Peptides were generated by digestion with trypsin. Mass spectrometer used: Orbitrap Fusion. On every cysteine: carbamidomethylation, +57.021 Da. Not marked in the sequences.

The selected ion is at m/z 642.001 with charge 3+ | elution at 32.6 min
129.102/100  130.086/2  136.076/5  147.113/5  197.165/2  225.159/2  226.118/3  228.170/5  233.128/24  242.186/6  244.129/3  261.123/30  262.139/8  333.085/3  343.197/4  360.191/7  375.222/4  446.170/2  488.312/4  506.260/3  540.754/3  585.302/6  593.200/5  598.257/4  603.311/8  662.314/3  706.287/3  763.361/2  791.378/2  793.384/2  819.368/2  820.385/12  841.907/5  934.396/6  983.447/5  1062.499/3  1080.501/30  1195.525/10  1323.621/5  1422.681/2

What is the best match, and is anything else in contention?
LKPYVKDPYGCDLLDK 99%

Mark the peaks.
y1-H2O = 129.10, y1-NH3 = 130.09, Y immonium = 136.08, y1 = 147.11, b2-NH3 = 225.16, b2 = 242.19, y2-H2O = 244.13, y2 = 262.14, internal-GCD = 333.09, internal-VKD = 343.20, internal-PYV = 360.19, y3 = 375.22, internal-GCDL = 446.17, internal-YVKD = 506.26, y9++ = 540.75, internal-PYGCD = 593.20, internal-PYVKD = 603.31, y11++ = 662.31, internal-PYGCDL = 706.29, y6 = 763.36, y13++ = 793.38, y7 = 820.39, y14++ = 841.91, y8 = 983.45, y9-H2O = 1062.50, y9 = 1080.50, y10 = 1195.53, y11 = 1323.62, y12 = 1422.68